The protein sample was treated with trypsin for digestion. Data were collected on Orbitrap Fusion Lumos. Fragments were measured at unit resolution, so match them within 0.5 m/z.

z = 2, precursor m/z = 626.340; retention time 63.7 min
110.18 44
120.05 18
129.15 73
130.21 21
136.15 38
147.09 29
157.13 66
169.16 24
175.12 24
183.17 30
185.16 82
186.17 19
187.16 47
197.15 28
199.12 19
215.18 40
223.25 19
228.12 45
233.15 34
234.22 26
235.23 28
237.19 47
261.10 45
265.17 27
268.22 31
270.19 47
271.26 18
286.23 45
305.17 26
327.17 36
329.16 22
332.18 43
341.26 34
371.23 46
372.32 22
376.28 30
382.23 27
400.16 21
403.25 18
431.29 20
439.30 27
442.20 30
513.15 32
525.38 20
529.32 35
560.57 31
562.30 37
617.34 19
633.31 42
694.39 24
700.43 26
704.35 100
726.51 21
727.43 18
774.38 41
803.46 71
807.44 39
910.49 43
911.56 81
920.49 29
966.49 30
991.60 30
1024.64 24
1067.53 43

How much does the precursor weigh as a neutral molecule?
Applying (m/z − 1.00728) × 2 yields 1250.665 Da.

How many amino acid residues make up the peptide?
12 residues in total.

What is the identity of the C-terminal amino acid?
It is lysine (K).

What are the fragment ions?
y(1)-H2O (129.15); imm Y (136.15); y(1) (147.09); a(2) (157.13); b(2) (185.16); b(3)-H2O (268.22); b(3) (286.23); y(3) (305.17); y(4) (376.28); b(4)-H2O (431.29); y(10)-H2O^2+ (525.38); y(5) (562.30); p-H2O^2+ (617.34); y(6) (633.31); y(7) (704.35); y(8) (803.46); y(9) (966.49); y(10) (1067.53)

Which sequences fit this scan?
IATYVAAWAASK, near certain

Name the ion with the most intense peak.
m/z 704.35 = y(7); the last 7 residues (AAWAASK), charge 1+.

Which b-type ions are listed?
b2 and b3.

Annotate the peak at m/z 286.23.
The peak at m/z 286.23 comes from b(3), that is, the first 3 residues (IAT), charge 1+.

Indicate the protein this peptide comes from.
Uncharacterized protein (SPN3US_0078, G5DEH1), residues 42 to 53.